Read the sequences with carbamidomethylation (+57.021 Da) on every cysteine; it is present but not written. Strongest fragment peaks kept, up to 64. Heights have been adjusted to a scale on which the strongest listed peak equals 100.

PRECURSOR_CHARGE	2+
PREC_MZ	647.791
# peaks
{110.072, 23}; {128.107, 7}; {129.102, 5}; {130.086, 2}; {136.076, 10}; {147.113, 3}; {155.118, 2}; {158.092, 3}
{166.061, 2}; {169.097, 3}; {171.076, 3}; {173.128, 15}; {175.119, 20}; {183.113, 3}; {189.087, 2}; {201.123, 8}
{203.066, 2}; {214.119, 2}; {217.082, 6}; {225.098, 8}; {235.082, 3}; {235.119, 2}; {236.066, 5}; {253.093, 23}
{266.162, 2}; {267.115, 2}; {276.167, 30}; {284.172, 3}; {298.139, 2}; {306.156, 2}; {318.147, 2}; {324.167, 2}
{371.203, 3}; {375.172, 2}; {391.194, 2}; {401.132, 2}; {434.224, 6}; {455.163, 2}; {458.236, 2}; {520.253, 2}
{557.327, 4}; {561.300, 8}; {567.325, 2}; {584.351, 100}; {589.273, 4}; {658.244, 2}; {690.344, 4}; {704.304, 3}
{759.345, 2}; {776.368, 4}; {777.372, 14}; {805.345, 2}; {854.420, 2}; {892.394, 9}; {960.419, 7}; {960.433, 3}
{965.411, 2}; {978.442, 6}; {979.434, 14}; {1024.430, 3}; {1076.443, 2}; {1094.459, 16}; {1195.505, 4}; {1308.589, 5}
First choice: VTDSDSEGLDTR (prob. 99%)
Elemental formula: C50H83N15O25
Explained intensity: 35%
Bond coverage: 10 of 11
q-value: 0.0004
Order not fixed by the main ion series: G8-L9
Ion assignments: 276.167 = y2; 175.119 = y1; 1094.459 = y10; 173.128 = a2; 979.434 = y9; 777.372 = y7; 892.394 = y8; 201.123 = b2; 561.300 = y5; 690.344 = y6; 1195.505 = y11; 158.092 = y1-NH3; 183.113 = b2-H2O; 298.139 = b3-H2O; 1076.443 = y10-H2O; 391.194 = y3

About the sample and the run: The study's record names Spodoptera frugiperda and Trichoplusia ni. Proteins were subjected to digestion with trypsin. Multiply charged fragments may be listed at their singly charged m/z, since the data were charge-deconvoluted.